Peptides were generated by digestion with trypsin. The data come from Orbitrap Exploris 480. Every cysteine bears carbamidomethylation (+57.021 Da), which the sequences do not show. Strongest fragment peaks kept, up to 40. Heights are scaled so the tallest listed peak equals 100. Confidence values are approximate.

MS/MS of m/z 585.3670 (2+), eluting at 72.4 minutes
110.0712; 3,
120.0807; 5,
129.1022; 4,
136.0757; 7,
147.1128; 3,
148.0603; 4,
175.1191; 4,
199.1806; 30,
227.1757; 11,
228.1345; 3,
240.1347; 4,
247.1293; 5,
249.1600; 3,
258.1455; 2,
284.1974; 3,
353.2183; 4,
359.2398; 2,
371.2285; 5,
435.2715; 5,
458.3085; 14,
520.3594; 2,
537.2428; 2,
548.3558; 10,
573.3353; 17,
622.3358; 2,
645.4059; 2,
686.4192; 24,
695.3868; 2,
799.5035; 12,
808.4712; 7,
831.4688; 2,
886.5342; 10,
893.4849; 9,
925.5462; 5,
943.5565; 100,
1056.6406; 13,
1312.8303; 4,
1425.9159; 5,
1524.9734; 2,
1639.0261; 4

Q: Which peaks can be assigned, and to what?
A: y1 = 175.1191 | y3 = 359.2398 | y4 = 458.3085 | y5 = 573.3353 | y6 = 686.4192 | y7 = 799.5035 | y8 = 886.5342 | y9 = 943.5565 | y10 = 1056.6406 | b2 = 227.1757 | b3 = 284.1974 | b4 = 371.2285 | y9-18 = 925.5462 | b4-18 = 353.2183 | a2 = 199.1806 | internal LGS-18 = 240.1347 | internal LGS = 258.1455

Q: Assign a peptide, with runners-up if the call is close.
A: LLGSLIDVIAR
Certainty: confident, 99%

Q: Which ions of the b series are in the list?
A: b2, b3 and b4.

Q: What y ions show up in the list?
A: y1, y3, y4, y5, y6, y7, y8, y9 and y10.